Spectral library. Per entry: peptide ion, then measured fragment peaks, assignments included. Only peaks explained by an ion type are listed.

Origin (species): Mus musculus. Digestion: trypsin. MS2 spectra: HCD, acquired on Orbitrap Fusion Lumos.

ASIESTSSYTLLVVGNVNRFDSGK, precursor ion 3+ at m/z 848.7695
159.076  8 <b2>
173.129  17 <int SI-CO>
201.123  11 <int SI>
204.134  6 <y2>
215.138  15 <int TL>
243.133  20 <int IE>
254.150  50 <b3-H2O>
272.161  8 <b3>
291.165  28 <y3>
330.166  10 <int SIE>
383.191  6 <b4-H2O>
401.204  9 <b4>
553.260  8 <y5>
646.338  7 <y12^2+>
702.885  9 <y13^2+>
759.417  10 <y14^2+>
809.944  12 <y15^2+>
823.406  12 <y7>
891.484  14 <y16^2+>
922.470  7 <y8>
934.998  21 <y17^2+>
978.507  40 <y18^2+>
1020.526  6 <y19-NH3^2+>
1029.035  28 <y19^2+>
1036.518  15 <y9>
1063.537  10 <y20-H2O^2+>
1072.545  59 <y20^2+>
1075.522  6 <y10-H2O>
1076.512  15 <y10-NH3>
1093.536  100 <y10>
1128.052  14 <y21-H2O^2+>
1128.567  19 <y21-NH3^2+>
1137.058  44 <y21^2+>
1175.587  10 <y11-NH3>
1192.598  100 <y11>
1291.665  75 <y12>
1404.752  48 <y13>
1517.841  19 <y14>
1618.871  20 <y15>
Match confidence: 0.99